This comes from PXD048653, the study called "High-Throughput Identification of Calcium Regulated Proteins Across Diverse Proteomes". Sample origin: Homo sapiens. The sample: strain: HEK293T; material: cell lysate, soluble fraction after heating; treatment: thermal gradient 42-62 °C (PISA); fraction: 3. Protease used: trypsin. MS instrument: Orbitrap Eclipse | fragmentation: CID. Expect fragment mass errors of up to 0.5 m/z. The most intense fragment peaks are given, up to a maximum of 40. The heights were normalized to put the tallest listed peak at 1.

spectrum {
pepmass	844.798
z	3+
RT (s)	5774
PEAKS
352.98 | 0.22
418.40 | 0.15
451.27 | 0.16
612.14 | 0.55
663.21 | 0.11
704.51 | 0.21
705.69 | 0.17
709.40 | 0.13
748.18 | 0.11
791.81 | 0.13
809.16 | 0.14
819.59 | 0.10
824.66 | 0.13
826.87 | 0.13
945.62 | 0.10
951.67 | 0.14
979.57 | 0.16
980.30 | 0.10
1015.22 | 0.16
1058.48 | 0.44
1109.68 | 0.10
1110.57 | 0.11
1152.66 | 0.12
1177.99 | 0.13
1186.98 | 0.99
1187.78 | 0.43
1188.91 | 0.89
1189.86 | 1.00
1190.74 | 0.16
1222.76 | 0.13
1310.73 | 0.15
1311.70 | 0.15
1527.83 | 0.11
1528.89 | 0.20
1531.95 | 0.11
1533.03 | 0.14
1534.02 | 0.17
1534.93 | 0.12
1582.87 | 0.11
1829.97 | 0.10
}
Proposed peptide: (+304.21)-LSASSSISSADLFEEPRK(+304.21) (90%)
Modified residues: a TMTpro tag on the N-terminus and a TMTpro tag on K18; Molecular formula: C98[13C]14H184N24[15N]4O37; Explained intensity: 30%; Bonds covered: 6 of 17; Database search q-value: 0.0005; Measured neutral mass: 2531.372 Da; Residues the ladder does not order: S2-I7, S8-D11, F13-E15, P16-R17
Fragment ions: y3(2+) = 352.98 | b1 = 418.40 | y1 = 451.27 | y7(2+) = 612.14 | y3 = 704.51 | y11(2+) = 791.81 | b6-H2O = 819.59 | y5-NH3 = 945.62 | y17(2+) = 1058.48 | y6 = 1109.68 | y7 = 1222.76 | b11 = 1310.73 | b11 M+1 = 1311.70 | y11 = 1582.87